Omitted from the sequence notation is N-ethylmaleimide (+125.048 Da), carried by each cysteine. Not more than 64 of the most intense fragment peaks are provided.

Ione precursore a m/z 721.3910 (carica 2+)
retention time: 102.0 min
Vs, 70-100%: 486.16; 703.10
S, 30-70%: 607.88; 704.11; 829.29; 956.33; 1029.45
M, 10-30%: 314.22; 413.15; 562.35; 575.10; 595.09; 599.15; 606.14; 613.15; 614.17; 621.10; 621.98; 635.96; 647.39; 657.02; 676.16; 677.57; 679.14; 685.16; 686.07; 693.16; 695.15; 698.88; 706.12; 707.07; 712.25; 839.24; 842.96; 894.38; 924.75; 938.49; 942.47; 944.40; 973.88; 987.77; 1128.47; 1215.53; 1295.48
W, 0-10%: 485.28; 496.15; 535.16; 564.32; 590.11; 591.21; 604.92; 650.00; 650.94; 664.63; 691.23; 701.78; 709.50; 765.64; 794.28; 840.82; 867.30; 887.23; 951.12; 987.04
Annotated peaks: 486.16 -> y4, 599.15 -> y5, 829.29 -> y7, 942.47 -> y8, 1029.45 -> y9, 1128.47 -> y10, 614.17 -> y11^2, 413.15 -> b4, 613.15 -> b6, 956.33 -> b9, 1295.48 -> b12, 712.25 -> parent-H2O^2
Putative IDs:
#1 DVVVSLDDLPLEK, probability 0.99
Modifications: none; Calculated monoisotopic mass: 1440.7712 Da; Precursor error: -2.6 ppm; Matched intensity: 36%; Bond coverage: 8 of 12

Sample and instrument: Digestion: trypsin. Fragmentation was carried out by CID, with Orbitrap Fusion Lumos as the instrument. Fragment m/z values are accurate only to about 0.5.